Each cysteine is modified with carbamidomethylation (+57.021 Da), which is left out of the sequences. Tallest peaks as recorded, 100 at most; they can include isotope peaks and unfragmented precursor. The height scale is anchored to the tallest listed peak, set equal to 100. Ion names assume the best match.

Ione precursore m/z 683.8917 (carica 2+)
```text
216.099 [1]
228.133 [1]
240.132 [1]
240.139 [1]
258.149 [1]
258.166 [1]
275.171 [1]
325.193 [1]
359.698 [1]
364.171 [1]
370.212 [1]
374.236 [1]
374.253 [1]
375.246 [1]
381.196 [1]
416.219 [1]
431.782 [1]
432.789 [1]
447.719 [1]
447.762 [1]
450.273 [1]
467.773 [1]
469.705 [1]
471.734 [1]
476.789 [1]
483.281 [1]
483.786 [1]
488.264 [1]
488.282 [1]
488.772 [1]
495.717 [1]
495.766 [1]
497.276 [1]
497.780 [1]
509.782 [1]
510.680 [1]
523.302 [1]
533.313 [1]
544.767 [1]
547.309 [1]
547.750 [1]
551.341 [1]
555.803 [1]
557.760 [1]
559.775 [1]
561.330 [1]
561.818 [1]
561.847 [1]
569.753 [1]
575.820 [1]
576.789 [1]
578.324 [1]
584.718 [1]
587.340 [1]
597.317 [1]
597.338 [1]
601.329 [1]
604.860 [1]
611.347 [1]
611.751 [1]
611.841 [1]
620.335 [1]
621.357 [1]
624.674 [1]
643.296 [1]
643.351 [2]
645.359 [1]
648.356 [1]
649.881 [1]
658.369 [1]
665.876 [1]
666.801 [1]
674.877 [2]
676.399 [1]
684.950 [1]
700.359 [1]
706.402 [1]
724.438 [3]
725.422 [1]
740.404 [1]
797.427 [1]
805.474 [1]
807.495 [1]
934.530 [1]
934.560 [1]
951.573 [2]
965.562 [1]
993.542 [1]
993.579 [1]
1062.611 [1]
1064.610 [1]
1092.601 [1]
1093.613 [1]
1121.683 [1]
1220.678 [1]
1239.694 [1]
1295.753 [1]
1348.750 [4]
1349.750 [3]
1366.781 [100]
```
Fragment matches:
mz,ion
275.171,y2
374.236,y3
724.438,y7
951.573,y9
1121.683,y11
604.860,y12++
1295.753,y13
416.219,b5
643.351,b7
740.404,b8
797.427,b9
993.542,b11
497.276,b11++
1092.601,b12
1220.678,b13
258.149,y2-NH3
934.560,y9-NH3
467.773,y9-NH3++
488.264,b11-H2O++
488.772,b11-NH3++
674.877,p-H2O++
1366.781,p
497.780,b11++ 13C
1093.613,b12 13C
Best candidate: ASSGIARPGPVVQK [0.90]
Mods: none | Source protein: Proline rich 36 (Prr36, E9PV26) | Protein positions: 151-164 | Organism: Mus musculus | Measured neutral mass: 1365.769 Da | Residues the ladder does not order: G4-I5, A6-R7, P10-V11

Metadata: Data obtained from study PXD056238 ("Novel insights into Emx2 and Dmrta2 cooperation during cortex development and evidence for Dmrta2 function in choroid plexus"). Species sampled: Mus musculus. Proteins were cut into peptides with trypsin. Mass spectrometer: timsTOF Pro.